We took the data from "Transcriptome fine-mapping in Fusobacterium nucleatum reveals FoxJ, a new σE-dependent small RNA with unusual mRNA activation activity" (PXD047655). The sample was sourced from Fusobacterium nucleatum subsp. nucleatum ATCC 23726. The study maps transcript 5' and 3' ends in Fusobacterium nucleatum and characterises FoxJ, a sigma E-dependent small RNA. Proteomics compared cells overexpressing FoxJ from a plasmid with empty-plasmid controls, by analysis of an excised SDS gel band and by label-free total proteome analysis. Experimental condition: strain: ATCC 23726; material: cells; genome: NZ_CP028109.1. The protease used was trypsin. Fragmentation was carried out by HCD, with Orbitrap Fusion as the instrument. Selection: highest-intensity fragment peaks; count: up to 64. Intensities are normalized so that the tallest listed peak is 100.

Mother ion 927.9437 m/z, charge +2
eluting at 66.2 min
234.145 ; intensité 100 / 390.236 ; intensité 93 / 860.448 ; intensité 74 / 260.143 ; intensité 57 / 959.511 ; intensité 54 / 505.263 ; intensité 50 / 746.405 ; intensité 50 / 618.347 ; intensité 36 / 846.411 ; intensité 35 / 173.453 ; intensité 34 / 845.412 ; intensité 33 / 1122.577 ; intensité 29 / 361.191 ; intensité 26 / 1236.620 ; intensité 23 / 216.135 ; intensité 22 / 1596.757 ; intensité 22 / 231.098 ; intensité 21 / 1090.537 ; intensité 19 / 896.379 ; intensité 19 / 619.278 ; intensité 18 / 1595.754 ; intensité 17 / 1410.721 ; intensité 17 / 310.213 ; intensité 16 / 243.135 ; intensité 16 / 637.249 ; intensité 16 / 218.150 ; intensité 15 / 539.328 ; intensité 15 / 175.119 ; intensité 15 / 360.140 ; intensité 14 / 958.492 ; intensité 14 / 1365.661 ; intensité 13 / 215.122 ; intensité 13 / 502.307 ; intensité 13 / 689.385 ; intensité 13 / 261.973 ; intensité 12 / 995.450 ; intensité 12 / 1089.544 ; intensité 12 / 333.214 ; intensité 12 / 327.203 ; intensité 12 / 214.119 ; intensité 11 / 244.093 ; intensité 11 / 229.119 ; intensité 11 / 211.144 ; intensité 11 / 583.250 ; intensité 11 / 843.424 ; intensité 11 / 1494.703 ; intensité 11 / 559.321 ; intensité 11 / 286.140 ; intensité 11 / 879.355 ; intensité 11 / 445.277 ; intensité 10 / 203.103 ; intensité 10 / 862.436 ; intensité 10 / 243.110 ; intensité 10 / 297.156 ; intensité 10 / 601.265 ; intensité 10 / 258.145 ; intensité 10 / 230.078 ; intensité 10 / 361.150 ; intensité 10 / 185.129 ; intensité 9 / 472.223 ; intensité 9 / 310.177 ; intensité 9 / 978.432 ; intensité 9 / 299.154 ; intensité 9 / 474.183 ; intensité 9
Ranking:
#1 MKTEENYVNGALDGVSK	probable, 90%
Modifications: none | Chemical formula: C78H127N21O29S | Calculated monoisotopic mass: 1853.8829 Da | Error: -5.4 ppm | Share of listed intensity explained: 69% | From protein: MORN repeat protein (HMPREF0397_1518, D5RE83) | Location: 84-100 | Protein's organism: Fusobacterium nucleatum | Measured neutral mass: 1853.873 Da | Order not fixed by the main ion series: S16-K17
Assigned peaks: {"y2": 234.145, "y3": 333.214, "y4": 390.236, "y5": 505.263, "y6": 618.347, "y7": 689.385, "y8": 746.405, "y9": 860.448, "y10": 959.511, "y11": 1122.577, "y12": 1236.620, "y13": 1365.661, "y14": 1494.703, "y15": 1595.754, "y16(2+)": 862.436, "b2": 260.143, "b3": 361.191, "b5": 619.278, "b7": 896.379, "b8": 995.450, "y2-18": 216.135, "y9-17": 843.424, "b4-18": 472.223, "b5-18": 601.265, "b7-17": 879.355, "b8-17": 978.432, "int(AL)": 185.129, "int(TE-28)": 203.103, "int(VN)": 214.119, "int(LD)": 229.119, "int(TE)": 231.098, "int(NGA)": 243.110, "int(EN)": 244.093, "int(LDG)": 286.140, "int(TEE)": 360.140, "int(TEEN)": 474.183, "y15 13C": 1596.757}